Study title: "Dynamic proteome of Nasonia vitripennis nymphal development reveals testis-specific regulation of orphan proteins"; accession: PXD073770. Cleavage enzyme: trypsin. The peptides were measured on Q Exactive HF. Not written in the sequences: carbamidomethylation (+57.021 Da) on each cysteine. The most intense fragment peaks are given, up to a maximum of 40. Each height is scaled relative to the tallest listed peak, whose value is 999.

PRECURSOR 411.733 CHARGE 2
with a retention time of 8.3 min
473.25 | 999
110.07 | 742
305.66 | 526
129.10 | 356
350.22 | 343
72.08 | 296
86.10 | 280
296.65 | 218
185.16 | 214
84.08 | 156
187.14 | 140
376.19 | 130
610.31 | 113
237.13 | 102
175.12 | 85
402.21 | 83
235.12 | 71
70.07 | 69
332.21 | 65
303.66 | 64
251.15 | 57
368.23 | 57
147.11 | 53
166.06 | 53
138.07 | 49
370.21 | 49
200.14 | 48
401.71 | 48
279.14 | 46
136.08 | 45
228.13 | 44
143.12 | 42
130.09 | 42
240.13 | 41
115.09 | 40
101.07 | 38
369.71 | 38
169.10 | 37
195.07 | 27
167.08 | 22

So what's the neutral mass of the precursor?
A neutral mass of 821.451 Da follows from (m/z − 1.00728) × 2.

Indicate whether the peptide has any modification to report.
None.

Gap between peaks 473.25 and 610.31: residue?
The spacing comes out at 137.06. That corresponds to histidine (H), residue mass 137.06.

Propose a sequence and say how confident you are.
VIHPGSGR (0.95)

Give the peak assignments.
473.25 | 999 y5
110.07 | 742 imm(H)
305.66 | 526 y6²⁺
129.10 | 356 ?
350.22 | 343 b3
72.08 | 296 imm(V)
86.10 | 280 imm(L/I)
296.65 | 218 y6-H2O²⁺
185.16 | 214 a2
84.08 | 156 ?
187.14 | 140 ?
376.19 | 130 y4
610.31 | 113 y6
237.13 | 102 y5²⁺
175.12 | 85 y1
402.21 | 83 ?
235.12 | 71 internal-HP
70.07 | 69 imm(P)
332.21 | 65 b3-H2O
303.66 | 64 ?
251.15 | 57 internal-IH
368.23 | 57 ?
147.11 | 53 ?
166.06 | 53 ?
138.07 | 49 ?
370.21 | 49 ?
200.14 | 48 ?
401.71 | 48 ?
279.14 | 46 ?
136.08 | 45 ?
228.13 | 44 ?
143.12 | 42 ?
130.09 | 42 ?
240.13 | 41 ?
115.09 | 40 ?
101.07 | 38 ?
369.71 | 38 ?
169.10 | 37 ?
195.07 | 27 ?
167.08 | 22 ?

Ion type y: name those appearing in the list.
y1, y4, y5 and y6.